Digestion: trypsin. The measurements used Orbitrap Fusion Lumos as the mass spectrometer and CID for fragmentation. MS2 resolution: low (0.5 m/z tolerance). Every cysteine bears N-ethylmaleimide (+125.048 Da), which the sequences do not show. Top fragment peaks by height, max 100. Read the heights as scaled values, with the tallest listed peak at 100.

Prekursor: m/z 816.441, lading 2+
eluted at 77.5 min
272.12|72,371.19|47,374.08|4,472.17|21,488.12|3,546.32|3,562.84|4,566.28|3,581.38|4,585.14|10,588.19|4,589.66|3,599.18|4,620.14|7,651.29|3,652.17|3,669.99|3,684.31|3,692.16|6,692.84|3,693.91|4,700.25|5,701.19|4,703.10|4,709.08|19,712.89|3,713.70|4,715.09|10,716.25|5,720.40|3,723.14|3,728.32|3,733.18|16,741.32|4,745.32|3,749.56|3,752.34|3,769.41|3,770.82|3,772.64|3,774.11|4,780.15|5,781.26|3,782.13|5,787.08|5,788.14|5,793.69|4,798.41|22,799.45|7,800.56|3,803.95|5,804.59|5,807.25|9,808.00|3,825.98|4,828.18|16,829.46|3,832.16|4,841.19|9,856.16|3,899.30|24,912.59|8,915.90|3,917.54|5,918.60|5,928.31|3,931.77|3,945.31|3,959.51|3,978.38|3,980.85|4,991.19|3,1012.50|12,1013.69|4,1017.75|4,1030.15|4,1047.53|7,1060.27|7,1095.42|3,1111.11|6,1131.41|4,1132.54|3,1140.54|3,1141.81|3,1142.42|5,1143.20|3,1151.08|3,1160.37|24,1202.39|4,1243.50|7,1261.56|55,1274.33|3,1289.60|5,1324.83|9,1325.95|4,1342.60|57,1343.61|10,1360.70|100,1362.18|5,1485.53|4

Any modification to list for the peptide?
No modification to report.

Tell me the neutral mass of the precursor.
1630.867 Da = 2 × (m/z − 1.00728).

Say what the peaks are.
272.12 [y_2], 371.19 [y_3], 472.17 [y_4], 585.14 [y_5], 828.18 [y_7], 899.30 [y_8], 1012.50 [y_9], 1289.60 [y_11], 709.08 [y_12++], 620.14 [b_5], 733.18 [b_6], 1047.53 [b_9], 1160.37 [b_10], 1261.56 [b_11], 1360.70 [b_12], 715.09 [b_6-H2O], 1142.42 [b_10-H2O], 1243.50 [b_11-H2O], 1342.60 [b_12-H2O], 807.25 [p-H2O++], 1013.69 [y_9 isotope]

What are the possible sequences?
TIQNYLADQITVPR
P(correct): 0.99
Also possible: none found

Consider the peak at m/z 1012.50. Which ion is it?
That's y_9 at m/z 1012.50, in other words the last 9 residues (LADQITVPR), charge 1+.

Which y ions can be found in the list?
y2, y3, y4, y5, y7, y8, y9, y11 and y12.

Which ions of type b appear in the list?
b5, b6, b9, b10, b11 and b12.

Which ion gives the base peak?
m/z: 1360.70 | Ion: b_12 | Description: the first 12 residues (TIQNYLADQITV), charge 1+